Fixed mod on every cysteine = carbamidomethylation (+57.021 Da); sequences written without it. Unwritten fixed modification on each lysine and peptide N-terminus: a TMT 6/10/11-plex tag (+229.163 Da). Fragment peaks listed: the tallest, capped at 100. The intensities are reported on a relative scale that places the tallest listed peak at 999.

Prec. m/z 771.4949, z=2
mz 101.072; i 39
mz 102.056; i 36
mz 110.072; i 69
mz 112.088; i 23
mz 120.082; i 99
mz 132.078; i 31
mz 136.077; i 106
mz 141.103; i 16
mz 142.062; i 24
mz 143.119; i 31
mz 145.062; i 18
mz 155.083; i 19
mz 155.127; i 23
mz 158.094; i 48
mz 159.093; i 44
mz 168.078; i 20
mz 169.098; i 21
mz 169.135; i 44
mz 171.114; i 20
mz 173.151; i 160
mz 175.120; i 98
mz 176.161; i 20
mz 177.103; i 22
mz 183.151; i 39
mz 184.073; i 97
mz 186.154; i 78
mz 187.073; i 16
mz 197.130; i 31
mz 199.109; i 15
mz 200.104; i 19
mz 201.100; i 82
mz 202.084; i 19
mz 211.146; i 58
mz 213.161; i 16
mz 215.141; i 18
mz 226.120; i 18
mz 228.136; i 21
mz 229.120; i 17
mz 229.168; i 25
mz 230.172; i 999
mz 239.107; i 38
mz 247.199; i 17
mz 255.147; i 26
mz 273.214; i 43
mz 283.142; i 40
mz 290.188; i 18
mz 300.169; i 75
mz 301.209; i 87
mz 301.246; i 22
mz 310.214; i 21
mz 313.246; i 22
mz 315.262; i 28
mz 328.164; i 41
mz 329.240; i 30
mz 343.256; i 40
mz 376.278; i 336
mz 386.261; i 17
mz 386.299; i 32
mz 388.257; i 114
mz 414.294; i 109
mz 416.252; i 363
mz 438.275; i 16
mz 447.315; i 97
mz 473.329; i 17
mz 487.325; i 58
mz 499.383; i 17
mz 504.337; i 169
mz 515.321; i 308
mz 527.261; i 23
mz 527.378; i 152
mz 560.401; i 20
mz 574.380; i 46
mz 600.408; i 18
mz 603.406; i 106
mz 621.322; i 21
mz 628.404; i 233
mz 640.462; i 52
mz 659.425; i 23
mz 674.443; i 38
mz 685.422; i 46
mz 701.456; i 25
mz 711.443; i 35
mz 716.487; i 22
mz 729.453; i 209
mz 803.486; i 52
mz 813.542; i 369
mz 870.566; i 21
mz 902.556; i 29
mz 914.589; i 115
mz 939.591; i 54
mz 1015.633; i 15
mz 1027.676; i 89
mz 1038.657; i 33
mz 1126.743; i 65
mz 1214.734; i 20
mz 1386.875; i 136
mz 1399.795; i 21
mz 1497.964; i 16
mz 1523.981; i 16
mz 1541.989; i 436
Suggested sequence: WVLTPLVQK
Reliability: 99%
PTMs: only the fixed ones | Explained intensity: 58% | Taxon: Cupriavidus necator | Neutral mass: 1540.975 Da | Specificity: one end was not made by the enzyme
What each peak is: 376.278 (y(1)); 504.337 (y(2)); 603.406 (y(3)); 716.487 (y(4)); 813.542 (y(5)); 914.589 (y(6)); 1027.676 (y(7)); 1126.743 (y(8)); 416.252 (b(1)); 515.321 (b(2)); 628.404 (b(3)); 729.453 (b(4)); 939.591 (b(6)); 1038.657 (b(7)); 711.443 (b(4)-H2O); 388.257 (a(1)); 487.325 (a(2)); 600.408 (a(3)); 701.456 (a(4)); 1541.989 (p); 310.214 (int PLV); 438.275 (int PLVQ); 101.072 (imm Q); 159.093 (imm W); 230.172 (whole tag)

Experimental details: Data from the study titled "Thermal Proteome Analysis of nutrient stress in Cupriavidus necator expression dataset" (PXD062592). Sample species: Cupriavidus necator H16. The study examines how Cupriavidus necator H16 responds to nitrogen limitation, which induces PHA bioplastic production. Cells were grown 48 h in minimal gluconate medium with full or limited ammonium. They were compared by expression proteomics and by TMT-labelled thermal proteome profiling of intact cells across a heat gradient. The sample: strain: H16; material: cells. The digestion used trypsin. Acquisition was done on Q Exactive. Multiply charged fragments may be listed at their singly charged m/z, since the data were charge-deconvoluted.